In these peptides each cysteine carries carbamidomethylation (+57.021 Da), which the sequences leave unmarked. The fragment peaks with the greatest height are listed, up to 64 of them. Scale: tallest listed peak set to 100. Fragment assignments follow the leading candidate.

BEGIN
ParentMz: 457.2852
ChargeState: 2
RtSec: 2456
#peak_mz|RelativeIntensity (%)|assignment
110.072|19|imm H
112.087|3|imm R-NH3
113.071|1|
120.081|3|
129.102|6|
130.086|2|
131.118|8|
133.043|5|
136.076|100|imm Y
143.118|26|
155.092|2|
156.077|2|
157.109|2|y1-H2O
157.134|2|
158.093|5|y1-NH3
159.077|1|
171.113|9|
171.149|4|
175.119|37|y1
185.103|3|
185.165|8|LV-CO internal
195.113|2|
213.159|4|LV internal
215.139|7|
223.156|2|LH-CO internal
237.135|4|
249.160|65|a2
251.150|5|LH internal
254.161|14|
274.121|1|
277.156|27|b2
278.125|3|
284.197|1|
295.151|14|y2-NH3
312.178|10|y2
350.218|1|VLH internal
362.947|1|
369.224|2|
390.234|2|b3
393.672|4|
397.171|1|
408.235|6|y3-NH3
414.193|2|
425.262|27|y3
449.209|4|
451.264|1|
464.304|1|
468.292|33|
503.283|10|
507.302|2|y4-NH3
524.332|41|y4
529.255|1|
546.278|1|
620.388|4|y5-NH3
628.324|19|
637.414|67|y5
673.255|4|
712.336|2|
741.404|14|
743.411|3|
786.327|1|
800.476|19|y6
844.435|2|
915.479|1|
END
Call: LYLVLHR
Conf.: confident
PTMs: none
Theoretical neutral mass: 912.5545 Da
Error: +1.4 ppm
Explained intensity: 68%
Cleavages seen: 6 of 6
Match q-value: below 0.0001
Protein match: DUF4105 domain-containing protein (FUT82_14445, A0AAE6M931)
Protein positions: 155-161

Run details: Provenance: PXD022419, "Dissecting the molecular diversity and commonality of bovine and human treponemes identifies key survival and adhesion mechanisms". Conditions of this sample: material: cell pellet. The proteins underwent trypsin digestion. Run on Q Exactive.